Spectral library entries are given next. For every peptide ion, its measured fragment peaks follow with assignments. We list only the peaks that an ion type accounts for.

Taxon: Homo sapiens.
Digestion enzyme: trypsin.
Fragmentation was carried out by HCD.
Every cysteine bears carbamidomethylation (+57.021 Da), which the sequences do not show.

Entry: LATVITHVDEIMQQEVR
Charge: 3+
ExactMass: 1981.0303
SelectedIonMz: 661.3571
mass: [110.072,157.135,173.130,175.120,185.130,201.125,239.116,268.167,274.189,286.178,321.174,352.200,367.236,395.700,403.233,451.272,531.292,641.340,642.326,659.353,692.342,734.359,742.867,790.394,799.412,848.937,899.468,903.476,925.988,926.490,934.989,1061.574,1079.582,1147.548,1192.666,1246.620,1383.678,1484.729]
ab: [11,76,52,29,65,26,16,15,36,16,10,11,10,9,20,6,72,9,21,80,48,6,43,100,50,19,100,22,15,22,44,15,42,78,26,56,18,16]
ion: ["imm. H","a(2)","int(TV-CO)","y(1)","b(2)","int(TV)","int(TH)","b(3)-H2O","y(2)","b(3)","y(5)-H2O 2+","int(ITH)","b(4)-H2O","y(6) 2+","y(3)","int(VITH)","y(4)","y(5)-H2O","y(5)-NH3","y(5)","y(11) 2+","y(12)-NH3 2+","y(12) 2+","y(6)","y(13) 2+","y(14) 2+","y(15) 2+","y(7)","y(16)-H2O 2+","y(16)-H2O 2+ isotope","y(16) 2+","b(10)-H2O","b(10)","y(9)","b(11)","y(10)","y(11)","y(12)"]
P(correct): 0.99

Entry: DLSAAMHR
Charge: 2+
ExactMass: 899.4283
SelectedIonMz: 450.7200
mass: [110.072,131.082,159.076,175.119,201.123,229.118,230.115,257.631,293.151,295.150,298.139,312.177,316.148,327.661,336.665,369.177,443.220,514.255,585.294,655.299,672.324]
ab: [3,6,3,21,100,20,3,3,2,2,9,9,3,4,9,3,15,32,27,7,71]
ion: ["imm. H","int(SA-CO)","int(SA)","y(1)","a(2)","b(2)","int(SAA)","y(4) 2+","y(5) 2+","y(2)-NH3","b(3)-H2O","y(2)","b(3)","y(6)-H2O 2+","y(6) 2+","b(4)-H2O","y(3)","y(4)","y(5)","y(6)-NH3","y(6)"]
P(correct): 0.99

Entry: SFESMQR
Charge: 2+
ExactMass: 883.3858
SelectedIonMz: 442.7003
mass: [120.081,158.092,175.119,207.113,235.108,249.124,277.119,286.151,303.178,347.138,364.150,417.192,434.216,504.226,521.250,632.281,650.293,797.366]
ab: [17,1,10,100,16,3,3,4,5,2,2,1,5,2,43,15,82,2]
ion: ["imm. F","y(1)-NH3","y(1)","a(2)","b(2)","int(FE-CO)","int(FE)","y(2)-NH3","y(2)","int(SMQ)","b(3)","y(3)-NH3","y(3)","y(4)-NH3","y(4)","y(5)-H2O","y(5)","y(6)"]
P(correct): 0.99

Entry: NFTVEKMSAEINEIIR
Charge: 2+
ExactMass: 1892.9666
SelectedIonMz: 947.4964
mass: [120.080,173.128,175.119,201.123,228.133,229.118,231.112,234.123,240.134,244.092,245.092,249.123,258.144,262.118,271.176,288.202,330.165,345.155,346.139,357.177,357.212,363.165,389.185,401.286,444.223,462.234,530.329,573.266,591.277,627.344,644.371,652.354,716.873,757.454,766.409,816.932,832.399,833.388,850.411,886.497,938.484,938.978,957.533,1026.554,1044.565,1157.589,1175.605,1286.680,1303.700,1414.733,1432.743,1531.810,1632.858]
ab: [8,9,17,10,3,3,3,42,23,3,6,3,6,56,3,5,7,75,6,4,3,33,3,9,28,4,4,3,6,3,11,10,4,17,3,5,5,3,9,18,3,5,30,3,80,3,100,3,58,8,70,28,17]
ion: ["imm. F","int(TV-CO)","y(1)","int(TV)","int(IN)","int(VE)","int(FT-H2O)","a(2)","int(EK-H2O)","int(NE)","b(2)-NH3","int(FT)","int(EK)","b(2)","y(2)-NH3","y(2)","int(TVE)","b(3)-H2O","b(3)-NH3","int(EIN)","int(VEK)","b(3)","int(EKM)","y(3)","b(4)-H2O","b(4)","y(4)","b(5)-H2O","b(5)","y(5)-NH3","y(5)","y(11) 2+","y(12) 2+","y(6)","y(13) 2+","y(14) 2+","b(7)-H2O","b(7)-NH3","b(7)","y(7)","precursor-H2O 2+","precursor-NH3 2+","y(8)","y(9)-H2O","y(9)","y(10)-H2O","y(10)","y(11)-NH3","y(11)","y(12)-H2O","y(12)","y(13)","y(14)"]
P(correct): 0.99